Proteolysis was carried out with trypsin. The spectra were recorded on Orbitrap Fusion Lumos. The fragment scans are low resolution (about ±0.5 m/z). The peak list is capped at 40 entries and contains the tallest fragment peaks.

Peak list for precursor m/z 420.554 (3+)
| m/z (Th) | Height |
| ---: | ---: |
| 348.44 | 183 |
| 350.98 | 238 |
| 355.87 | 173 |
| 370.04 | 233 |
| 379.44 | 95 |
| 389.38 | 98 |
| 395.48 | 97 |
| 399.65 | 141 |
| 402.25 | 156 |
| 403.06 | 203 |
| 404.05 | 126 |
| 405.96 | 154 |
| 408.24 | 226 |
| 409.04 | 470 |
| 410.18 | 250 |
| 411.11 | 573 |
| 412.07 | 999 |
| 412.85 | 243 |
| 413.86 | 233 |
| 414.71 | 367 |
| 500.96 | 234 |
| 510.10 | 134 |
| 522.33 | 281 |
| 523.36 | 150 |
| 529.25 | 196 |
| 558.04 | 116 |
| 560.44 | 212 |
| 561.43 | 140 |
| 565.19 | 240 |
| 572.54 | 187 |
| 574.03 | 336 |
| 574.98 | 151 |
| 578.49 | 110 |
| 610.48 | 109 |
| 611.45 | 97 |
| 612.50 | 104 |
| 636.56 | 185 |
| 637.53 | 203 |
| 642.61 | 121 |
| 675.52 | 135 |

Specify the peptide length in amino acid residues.
The peptide has 11 residues.

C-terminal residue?
Lysine (K)

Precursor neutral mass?
1258.640 Da, calculated as (m/z − 1.00728) × 3.

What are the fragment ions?
379.44 (b7++), 389.38 (y3), 414.71 (precursor-H2O+++), 500.96 (b9++ or y9-H2O++), 560.44 (y5), 574.03 (y10++)

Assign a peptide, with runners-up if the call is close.
IKVDEDGNELK [0.99]

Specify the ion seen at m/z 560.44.
mz=560.44; ion=y5; description=the last 5 residues (GNELK), charge 1+